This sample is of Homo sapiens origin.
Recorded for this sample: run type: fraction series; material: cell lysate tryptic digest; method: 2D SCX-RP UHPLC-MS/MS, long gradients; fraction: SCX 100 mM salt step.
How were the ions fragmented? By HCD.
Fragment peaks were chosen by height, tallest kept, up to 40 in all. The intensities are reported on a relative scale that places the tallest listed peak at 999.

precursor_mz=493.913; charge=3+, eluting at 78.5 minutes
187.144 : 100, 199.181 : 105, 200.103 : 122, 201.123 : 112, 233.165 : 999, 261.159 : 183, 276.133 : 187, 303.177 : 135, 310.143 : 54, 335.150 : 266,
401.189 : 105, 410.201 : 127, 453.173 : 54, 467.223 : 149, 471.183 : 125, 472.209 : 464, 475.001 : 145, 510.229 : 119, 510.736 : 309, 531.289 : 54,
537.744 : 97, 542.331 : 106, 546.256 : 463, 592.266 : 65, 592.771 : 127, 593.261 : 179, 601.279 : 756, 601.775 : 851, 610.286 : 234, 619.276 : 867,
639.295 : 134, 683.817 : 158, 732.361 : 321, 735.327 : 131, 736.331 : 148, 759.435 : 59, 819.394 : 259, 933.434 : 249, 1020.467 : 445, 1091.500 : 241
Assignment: LFQASNSLFHC(cam)R
Confidence: near certain
Competing matches: none in contention
Mods: carbamidomethylation on C11
Monoisotopic mass: 1478.7089 Da
Share of listed intensity explained: 81%
Protein match: Dipeptidyl peptidase 9 (DPP9, Q86TI2)
Measured neutral mass: 1478.717 Da
Peak identities: 233.165 -> a2; 619.276 -> y4; 601.775 -> y10-NH3++; 601.279 -> y10-H2O++; 472.209 -> y3; 546.256 -> y9++; 1020.467 -> y8; 732.361 -> y5; 510.736 -> y8++; 335.150 -> y2; 819.394 -> y6; 933.434 -> y7; 1091.500 -> y9; 610.286 -> y10++; 276.133 -> internal FQ; 261.159 -> b2; 683.817 -> y11++; 467.223 -> y7++; 410.201 -> y6++; 200.103 -> internal QA; 201.123 -> internal SL; 537.744 -> y9-NH3++; 310.143 -> y4++